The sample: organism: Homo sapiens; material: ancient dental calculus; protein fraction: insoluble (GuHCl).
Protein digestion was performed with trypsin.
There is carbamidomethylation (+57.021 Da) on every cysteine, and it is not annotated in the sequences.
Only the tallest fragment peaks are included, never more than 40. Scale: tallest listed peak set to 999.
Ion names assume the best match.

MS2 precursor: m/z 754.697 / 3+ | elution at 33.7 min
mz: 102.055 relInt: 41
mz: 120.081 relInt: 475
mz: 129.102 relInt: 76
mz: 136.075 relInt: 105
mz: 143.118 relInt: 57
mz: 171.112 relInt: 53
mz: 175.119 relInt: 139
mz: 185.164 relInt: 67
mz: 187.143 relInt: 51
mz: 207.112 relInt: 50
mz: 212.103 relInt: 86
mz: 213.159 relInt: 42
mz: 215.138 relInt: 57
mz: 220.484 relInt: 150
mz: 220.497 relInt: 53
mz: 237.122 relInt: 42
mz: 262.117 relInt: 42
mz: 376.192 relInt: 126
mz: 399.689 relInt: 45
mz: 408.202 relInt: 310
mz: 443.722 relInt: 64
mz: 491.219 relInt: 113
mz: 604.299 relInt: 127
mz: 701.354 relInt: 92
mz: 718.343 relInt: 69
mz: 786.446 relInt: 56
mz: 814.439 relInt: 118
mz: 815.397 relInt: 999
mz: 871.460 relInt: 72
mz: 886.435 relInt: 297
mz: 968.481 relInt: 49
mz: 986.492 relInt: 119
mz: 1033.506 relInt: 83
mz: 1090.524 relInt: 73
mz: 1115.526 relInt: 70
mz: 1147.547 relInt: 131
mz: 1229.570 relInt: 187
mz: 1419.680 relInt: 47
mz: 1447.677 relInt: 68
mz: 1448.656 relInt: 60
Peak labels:
  175.119 y1
  376.192 y3
  491.219 y4
  604.299 y5
  718.343 y6
  815.397 y7
  408.202 y7^2
  886.435 y8
  443.722 y8^2
  1033.506 y9
  1090.524 y10
  1147.547 y11
  701.354 b7
  814.439 b8
  871.460 b9
  986.492 b10
  1115.526 b11
  1229.570 b13
  1447.677 b15
  399.689 y7-NH3^2
  968.481 b10-H2O
  102.055 a1
  786.446 a8
  1419.680 a15
  143.118 int GL-CO
  171.112 int GL
  212.103 int PN
  262.117 int GGF
  120.081 immonium F
Match: ERGLSTGLGDEGGFAPNLDSNR
Chance of being right: 0.99
Mods: none | Molecular formula: C93H148N30O36 | Calculated mass: 2261.0673 Da | Cleavages seen: 14 of 21 | Measured neutral mass: 2261.069 Da | Residues whose order the peaks leave open: E1-G7, S20-N21